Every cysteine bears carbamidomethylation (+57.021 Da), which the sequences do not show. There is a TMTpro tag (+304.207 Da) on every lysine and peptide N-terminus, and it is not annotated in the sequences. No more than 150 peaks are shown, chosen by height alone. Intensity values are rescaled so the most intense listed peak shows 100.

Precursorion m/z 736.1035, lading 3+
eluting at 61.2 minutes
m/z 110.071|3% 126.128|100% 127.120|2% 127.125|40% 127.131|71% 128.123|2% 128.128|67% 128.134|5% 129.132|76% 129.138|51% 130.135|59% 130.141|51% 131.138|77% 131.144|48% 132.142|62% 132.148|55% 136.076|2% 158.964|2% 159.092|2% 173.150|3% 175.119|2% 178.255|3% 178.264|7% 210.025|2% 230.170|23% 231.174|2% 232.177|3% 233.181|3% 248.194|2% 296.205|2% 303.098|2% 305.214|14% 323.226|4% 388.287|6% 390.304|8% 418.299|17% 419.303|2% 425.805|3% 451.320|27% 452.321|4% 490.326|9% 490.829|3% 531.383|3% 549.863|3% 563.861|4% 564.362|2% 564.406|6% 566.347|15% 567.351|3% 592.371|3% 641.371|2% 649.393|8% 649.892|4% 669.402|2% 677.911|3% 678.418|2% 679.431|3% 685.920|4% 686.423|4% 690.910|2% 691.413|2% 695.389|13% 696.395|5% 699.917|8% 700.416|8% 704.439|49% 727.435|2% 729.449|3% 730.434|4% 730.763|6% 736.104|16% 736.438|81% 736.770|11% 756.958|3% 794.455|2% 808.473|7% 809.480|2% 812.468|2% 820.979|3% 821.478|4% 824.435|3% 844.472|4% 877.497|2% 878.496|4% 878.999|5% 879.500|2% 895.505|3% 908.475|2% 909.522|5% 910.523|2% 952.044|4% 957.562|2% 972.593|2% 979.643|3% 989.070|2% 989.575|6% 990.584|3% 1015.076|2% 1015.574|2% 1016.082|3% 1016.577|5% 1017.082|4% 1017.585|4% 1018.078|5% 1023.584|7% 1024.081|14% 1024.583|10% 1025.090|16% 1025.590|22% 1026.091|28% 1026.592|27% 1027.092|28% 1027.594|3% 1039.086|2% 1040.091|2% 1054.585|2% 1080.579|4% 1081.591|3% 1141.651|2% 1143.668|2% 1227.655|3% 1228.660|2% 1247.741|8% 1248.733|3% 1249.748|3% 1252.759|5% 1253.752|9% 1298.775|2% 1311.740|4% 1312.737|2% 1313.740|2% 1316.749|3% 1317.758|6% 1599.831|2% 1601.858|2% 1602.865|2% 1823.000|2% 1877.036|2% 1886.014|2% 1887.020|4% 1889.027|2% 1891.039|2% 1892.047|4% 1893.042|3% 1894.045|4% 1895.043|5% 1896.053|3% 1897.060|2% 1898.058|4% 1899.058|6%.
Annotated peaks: y1+ at 451.320 | y2+ at 566.347 | y3+ at 695.389 | y4+ at 808.473 | y5+ at 909.522 | y7+ at 1080.579 | y8+ at 1227.655 | b1+ at 418.299 | b2++ at 425.805 | b3+ at 979.643 | b3++ at 490.326 | b4++ at 563.861 | b5++ at 592.371 | b6++ at 649.393 | b7++ at 699.917 | b9++ at 820.979 | b10++ at 878.496 | b7-H2O++ at 690.910 | b9-NH3++ at 812.468 | a1+ at 390.304 | precursor+++ at 736.104 | intact tag at 305.214 | reporter at 126.128 | reporter at 127.120 | reporter at 127.125 | reporter at 127.131 | reporter at 128.123 | reporter at 128.128 | reporter at 128.134 | reporter at 129.132 | reporter at 129.138 | reporter at 130.135 | reporter at 130.141 | reporter at 131.138 | reporter at 131.144 | reporter at 132.142 | reporter at 132.148 | b1+ isotope at 419.303 | y1+ isotope at 452.321 | b3++ isotope at 490.829 | b4++ isotope at 564.362 | y2+ isotope at 567.351 | b6++ isotope at 649.892 | b7-H2O++ isotope at 691.413 | y3+ isotope at 696.395 | b7++ isotope at 700.416 | y4+ isotope at 809.480 | b9++ isotope at 821.478 | b10++ isotope at 878.999 | b10++ 2nd isotope at 879.500 | y5+ isotope at 910.523 | y7+ isotope at 1081.591 | y8+ isotope at 1228.660
Suggested sequence: LKEFGNTLEDK [very high, 99%]
PTMs: only the fixed ones | Formula: C81[13C]21H167N17[15N]6O29 | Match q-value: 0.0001 | Order not fixed by the main ion series: none

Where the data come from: The sample comes from Mus musculus. The proteins underwent trypsin digestion. Acquisition details: instrument Orbitrap Fusion Lumos, fragmentation HCD.